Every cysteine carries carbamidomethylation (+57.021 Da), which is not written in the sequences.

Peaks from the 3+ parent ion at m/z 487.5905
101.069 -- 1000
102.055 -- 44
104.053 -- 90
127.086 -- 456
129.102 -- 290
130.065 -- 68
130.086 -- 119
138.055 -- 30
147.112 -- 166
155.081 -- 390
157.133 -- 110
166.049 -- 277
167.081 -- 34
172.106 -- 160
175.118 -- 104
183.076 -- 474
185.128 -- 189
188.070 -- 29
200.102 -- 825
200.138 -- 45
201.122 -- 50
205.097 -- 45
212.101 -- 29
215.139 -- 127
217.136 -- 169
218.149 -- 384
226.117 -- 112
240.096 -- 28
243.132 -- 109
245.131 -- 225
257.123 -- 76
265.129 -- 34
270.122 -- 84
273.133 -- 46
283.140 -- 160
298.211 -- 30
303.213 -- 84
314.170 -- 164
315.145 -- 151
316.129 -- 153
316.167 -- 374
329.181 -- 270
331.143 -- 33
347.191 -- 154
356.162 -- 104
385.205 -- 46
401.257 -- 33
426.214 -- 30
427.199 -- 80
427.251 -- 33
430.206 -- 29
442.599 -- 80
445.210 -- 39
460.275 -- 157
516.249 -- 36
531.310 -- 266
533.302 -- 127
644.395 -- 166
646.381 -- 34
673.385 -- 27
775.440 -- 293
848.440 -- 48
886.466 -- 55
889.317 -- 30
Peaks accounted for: 101.07 (Imm-Q), 102.06 (Imm-E), 175.12 (y(1)+), 215.14 (a(2)+), 243.13 (b(2)+), 303.21 (y(2)+), 533.30 (y(4)+), 646.38 (y(5)+), 848.44 (y(7)+)
Top candidate: LEQELSDLTEKR
Reliability: 0.90
Lower-ranked matches: -
PTMs: none | Formula: C61H105N17O24 | Calculated mass: 1459.7518 Da | Intensity explained: 17% | From protein: Chaperone protein ClpB (clpB, A0AA87TF51) | Residues: 444-455 | Neutral mass: 1459.750 Da | Order not shown by the fragments: L1-E2, Q3-L5, S6-D7, T9-E10
Another precursor seems to contribute: AQMLAIEAK (2+, m/z 487.77): 147.11 (y(1)+), 200.10 (b(2)+), 218.15 (y(2)+), 331.14 (b(3)+), 347.19 (y(3)+), 460.28 (y(4)+), 531.31 (y(5)+), 644.40 (y(6)+)

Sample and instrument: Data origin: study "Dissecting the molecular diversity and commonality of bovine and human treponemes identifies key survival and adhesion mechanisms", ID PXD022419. Recorded for this sample: material: cell pellet. The protease used was trypsin. Spectra were acquired on Q Exactive.